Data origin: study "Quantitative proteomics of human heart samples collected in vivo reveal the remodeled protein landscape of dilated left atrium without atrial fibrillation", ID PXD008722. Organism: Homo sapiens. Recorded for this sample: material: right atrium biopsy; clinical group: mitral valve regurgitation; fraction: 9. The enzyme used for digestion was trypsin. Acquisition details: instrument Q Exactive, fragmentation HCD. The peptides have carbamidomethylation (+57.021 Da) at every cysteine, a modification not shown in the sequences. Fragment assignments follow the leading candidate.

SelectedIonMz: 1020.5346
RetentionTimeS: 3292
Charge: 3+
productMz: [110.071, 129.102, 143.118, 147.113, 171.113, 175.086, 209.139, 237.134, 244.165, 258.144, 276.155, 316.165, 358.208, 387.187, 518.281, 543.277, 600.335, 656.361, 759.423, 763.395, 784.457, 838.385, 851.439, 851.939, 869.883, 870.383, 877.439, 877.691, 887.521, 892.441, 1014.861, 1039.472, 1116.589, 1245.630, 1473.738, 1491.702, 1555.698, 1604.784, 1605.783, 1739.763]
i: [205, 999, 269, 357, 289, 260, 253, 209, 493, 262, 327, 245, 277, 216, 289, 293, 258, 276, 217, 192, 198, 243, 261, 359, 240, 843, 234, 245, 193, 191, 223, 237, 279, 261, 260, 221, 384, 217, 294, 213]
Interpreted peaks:
147.113,y1
1245.630,b11
1473.738,b13
851.439,b15(2+)
129.102,y1-H2O
1014.861,prec-NH3(3+)
110.071,immonium H
851.939,b15(2+)+i
Suggested sequence: VVGW(diox)RSGVEKDLDEVLQTHSVFVNVSK
Estimated confidence: very low, 30%
Close rivals: none found